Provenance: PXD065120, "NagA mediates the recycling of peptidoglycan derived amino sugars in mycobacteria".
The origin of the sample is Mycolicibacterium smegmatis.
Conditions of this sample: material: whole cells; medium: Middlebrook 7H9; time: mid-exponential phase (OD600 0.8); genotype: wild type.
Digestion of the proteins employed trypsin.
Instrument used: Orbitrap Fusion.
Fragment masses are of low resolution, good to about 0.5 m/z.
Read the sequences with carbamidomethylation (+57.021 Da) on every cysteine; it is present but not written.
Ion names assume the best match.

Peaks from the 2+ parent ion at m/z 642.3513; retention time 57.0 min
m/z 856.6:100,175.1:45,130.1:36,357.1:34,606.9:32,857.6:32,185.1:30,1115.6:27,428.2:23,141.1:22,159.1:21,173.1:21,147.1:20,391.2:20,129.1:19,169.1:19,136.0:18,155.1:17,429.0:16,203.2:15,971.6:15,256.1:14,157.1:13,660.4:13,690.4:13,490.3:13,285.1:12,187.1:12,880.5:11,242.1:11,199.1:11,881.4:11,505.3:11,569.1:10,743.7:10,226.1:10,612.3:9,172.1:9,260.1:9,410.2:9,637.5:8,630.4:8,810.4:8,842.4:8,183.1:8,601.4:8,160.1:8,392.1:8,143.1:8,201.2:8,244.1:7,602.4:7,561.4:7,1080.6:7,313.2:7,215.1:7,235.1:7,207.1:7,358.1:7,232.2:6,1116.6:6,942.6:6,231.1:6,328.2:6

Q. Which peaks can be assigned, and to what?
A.
y1: 175.1
y6: 660.4
y8: 856.6
y9: 971.6
y11: 1115.6
y12++: 606.9
b2: 169.1
b3: 226.1
b4: 313.2
b5: 428.2
y1-H2O: 157.1
b5-H2O: 410.2
a2: 141.1
a4: 285.1
y8 13C: 857.6
y11 13C: 1116.6

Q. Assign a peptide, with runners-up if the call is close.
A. APGSDPVTSLALR
Assignment confidence: 0.99

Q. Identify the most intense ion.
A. Assignment for m/z 856.6: y8, i.e. the last 8 residues (PVTSLALR), charge 1+.

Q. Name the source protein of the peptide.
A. Luciferase-like monooxygenase (MSMEI_4902, I7GDC7), residues 108 to 120.

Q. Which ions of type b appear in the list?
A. b2, b3, b4 and b5.